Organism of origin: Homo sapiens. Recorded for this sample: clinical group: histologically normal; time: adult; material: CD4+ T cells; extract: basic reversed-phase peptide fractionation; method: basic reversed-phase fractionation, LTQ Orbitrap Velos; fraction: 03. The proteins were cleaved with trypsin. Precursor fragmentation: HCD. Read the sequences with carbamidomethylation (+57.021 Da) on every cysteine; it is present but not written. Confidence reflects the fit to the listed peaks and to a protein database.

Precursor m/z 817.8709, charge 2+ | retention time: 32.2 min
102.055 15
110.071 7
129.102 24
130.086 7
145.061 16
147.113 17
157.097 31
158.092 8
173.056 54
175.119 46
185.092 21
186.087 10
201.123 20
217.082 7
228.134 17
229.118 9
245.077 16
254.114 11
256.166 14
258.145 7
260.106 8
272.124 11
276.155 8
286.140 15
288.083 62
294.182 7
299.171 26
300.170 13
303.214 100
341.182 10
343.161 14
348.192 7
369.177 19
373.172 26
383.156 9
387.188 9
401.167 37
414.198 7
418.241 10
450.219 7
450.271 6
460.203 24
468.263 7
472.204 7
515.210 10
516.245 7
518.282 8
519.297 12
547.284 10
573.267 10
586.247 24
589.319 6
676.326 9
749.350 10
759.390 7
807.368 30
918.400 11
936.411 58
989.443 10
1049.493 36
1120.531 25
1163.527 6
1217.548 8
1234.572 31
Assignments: imm E = 102.06, a1 = 145.06, y1-NH3 = 158.09, b1 = 173.06, y1 = 175.12, int NA = 186.09, int DI-CO = 201.12, int ED-CO = 217.08, int IN = 228.13, int DI = 229.12, int ED = 245.08, b2 = 288.08, int INA = 299.17, y2 = 303.21, int DIN = 343.16, a3 = 373.17, b3-H2O = 383.16, b3 = 401.17, int DINA = 414.20, y3 = 418.24, b4 = 515.21, y8-H2O++ = 516.25, y4 = 547.28, b5 = 586.25, y5 = 676.33, y6 = 807.37, y7-H2O = 918.40, y7 = 936.41, y8 = 1049.49, y9 = 1120.53, y10-NH3 = 1217.55, y10 = 1234.57
Interpretation: (carb)-EDINAIEMEEDKR
Reliability: very high, 99%
Competing matches: none
Elemental formula: C65H107N19O28S | Precursor mass error: +1.2 ppm | Species: Homo sapiens | Residues whose order the peaks leave open: none